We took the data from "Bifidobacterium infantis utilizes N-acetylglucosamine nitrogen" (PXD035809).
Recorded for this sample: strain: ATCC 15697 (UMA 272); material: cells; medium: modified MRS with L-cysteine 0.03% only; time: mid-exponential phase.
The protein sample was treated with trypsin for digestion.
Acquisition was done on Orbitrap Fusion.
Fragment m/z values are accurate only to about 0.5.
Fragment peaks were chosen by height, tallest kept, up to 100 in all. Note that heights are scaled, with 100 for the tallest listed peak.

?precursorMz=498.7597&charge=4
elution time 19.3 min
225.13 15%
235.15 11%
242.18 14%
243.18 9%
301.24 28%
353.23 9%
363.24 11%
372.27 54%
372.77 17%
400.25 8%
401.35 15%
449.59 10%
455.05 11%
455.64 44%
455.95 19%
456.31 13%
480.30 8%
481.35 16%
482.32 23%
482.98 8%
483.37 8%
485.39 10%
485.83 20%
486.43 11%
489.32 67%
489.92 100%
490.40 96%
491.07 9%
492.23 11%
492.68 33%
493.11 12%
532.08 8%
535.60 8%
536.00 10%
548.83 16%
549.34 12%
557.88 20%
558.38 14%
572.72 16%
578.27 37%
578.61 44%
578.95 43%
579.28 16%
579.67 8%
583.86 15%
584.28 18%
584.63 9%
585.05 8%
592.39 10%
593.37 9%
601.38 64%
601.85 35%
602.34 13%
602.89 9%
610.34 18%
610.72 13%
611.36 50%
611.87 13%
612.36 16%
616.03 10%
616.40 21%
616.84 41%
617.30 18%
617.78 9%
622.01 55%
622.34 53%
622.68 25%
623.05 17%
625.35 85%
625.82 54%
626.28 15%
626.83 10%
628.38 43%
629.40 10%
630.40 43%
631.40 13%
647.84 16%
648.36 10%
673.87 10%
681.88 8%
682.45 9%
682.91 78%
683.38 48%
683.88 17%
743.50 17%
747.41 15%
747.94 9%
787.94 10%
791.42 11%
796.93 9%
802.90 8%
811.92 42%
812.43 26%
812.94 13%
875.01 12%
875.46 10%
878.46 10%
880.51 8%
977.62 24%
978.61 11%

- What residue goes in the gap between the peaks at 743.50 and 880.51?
  A gap of 137.01 fits histidine (H), residue mass 137.06.

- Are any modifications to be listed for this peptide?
  No, nothing to report.

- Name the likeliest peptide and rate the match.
  KLQEEYSHPHLETVGPK - 99%

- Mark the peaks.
  b10²⁺ 625.35 | y12²⁺ 682.91 | y9²⁺ 489.32 | y11²⁺ 601.38 | y10³⁺ or y7²⁺ 372.27 | y16³⁺ 622.34 | y6 630.40 | b5 628.38 | y14²⁺ 811.92 | y3 301.24 | y9 977.62 | y10²⁺ 557.88 | y7 743.50 | y13²⁺ 747.41 | b2 242.18 | y6+i 631.40 | b15²⁺ 875.01 | y9+i 978.61 | b6 791.42 | b5+i 629.40 | b7 878.46 | b13²⁺ 796.93 | b11²⁺ 681.88 | y8 880.51 | y4 400.25 | y14-H2O²⁺ 802.90

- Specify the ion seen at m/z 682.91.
  The ion y12²⁺ gives the peak at m/z 682.91; it corresponds to the last 12 residues (YSHPHLETVGPK), charge 2+.